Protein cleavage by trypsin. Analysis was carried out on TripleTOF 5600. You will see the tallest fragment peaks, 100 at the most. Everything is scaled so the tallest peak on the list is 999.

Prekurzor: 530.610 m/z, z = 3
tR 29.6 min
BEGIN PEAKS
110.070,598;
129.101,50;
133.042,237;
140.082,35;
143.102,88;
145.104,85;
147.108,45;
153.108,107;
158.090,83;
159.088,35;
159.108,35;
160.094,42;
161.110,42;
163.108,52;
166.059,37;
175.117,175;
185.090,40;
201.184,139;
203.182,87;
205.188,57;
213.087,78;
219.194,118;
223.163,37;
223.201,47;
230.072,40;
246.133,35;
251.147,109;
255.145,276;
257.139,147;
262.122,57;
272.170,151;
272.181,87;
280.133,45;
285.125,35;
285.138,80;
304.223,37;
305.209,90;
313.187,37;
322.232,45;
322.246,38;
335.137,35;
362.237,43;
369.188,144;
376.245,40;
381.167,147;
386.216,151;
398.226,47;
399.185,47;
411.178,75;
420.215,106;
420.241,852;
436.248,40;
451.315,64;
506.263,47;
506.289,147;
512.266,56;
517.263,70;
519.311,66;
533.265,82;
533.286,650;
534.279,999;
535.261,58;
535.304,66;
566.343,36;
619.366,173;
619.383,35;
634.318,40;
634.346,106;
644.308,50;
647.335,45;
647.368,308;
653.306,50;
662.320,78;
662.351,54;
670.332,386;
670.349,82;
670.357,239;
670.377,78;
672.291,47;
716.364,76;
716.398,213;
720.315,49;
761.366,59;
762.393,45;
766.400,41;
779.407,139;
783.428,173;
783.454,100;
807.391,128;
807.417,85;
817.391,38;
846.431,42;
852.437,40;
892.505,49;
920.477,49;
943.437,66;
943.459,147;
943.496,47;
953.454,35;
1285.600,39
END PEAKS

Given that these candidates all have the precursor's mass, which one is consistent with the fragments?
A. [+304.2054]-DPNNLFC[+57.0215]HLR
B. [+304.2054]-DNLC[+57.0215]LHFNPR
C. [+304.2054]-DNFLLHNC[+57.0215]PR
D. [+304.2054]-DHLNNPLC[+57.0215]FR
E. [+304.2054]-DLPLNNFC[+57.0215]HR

B

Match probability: 99%
Marked peaks: 110.070 (Imm-H), 133.042 (Imm-C(cam)), 158.090 (y1-NH3), 175.117 (y1), 255.145 (y2-NH3), 272.170 (y2), 369.188 (y3-NH3), 386.216 (y3), 420.241 (b1), 506.289 (a2), 512.266 (internal LHFN), 517.263 (b2-NH3), 533.286 (y4), 534.279 (b2), 619.366 (a3), 647.368 (b3), 653.306 (y5-NH3), 670.349 (y5), 766.400 (y6-NH3), 779.407 (a4), 783.428 (y6), 807.391 (b4), 920.477 (b5), 943.459 (y7)